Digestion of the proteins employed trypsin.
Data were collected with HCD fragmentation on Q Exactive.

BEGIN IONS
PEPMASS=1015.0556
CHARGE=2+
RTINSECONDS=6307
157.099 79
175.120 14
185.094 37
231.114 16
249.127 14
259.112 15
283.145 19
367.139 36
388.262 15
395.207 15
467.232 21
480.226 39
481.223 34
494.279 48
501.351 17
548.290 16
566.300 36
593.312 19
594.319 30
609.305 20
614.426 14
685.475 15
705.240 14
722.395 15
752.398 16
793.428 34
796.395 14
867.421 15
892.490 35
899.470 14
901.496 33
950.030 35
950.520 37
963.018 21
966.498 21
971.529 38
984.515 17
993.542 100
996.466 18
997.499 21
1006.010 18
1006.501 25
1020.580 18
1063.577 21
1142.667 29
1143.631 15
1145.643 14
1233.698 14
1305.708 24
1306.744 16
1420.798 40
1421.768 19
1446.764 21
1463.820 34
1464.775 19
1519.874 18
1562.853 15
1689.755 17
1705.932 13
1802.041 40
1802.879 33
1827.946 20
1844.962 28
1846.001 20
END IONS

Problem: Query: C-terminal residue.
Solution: That is arginine (R).

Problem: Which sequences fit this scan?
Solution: SPPGQVTEAVK[Carbamyl]VAIDVGYR
How sure: 85%
Not ruled out: something unlisted 15%

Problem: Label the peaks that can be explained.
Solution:
ion	m/z
y1+	175.12
y3+	395.21
y4+	494.28
y5+	609.31
y6+	722.40
y7+	793.43
y8+	892.49
y9+	1063.58
y11+	1233.70
y13+	1463.82
y14+	1562.85
y17+	1844.96
y18++	971.53
b2+	185.09
b5+	467.23
b6+	566.30
b8+	796.40
b9+	867.42
b10+	966.50
b14+	1420.80
y10-NH3+	1145.64
y13-NH3+	1446.76
y17-NH3+	1827.95
y18-NH3++	963.02
b6-H2O+	548.29
a2+	157.10
int. PGQ	283.15

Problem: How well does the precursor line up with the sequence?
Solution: With a calculated m/z of 1015.0393, the error comes to +16.1 ppm.

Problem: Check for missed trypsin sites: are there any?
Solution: Missed sites: 0.

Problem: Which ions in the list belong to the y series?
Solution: y1, y3, y4, y5, y6, y7, y8, y9, y11, y13, y14, y17 and y18.

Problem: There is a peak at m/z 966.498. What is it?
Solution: The annotation at m/z 966.498 is b10+, which stands for the first 10 residues (SPPGQVTEAV), charge 1+.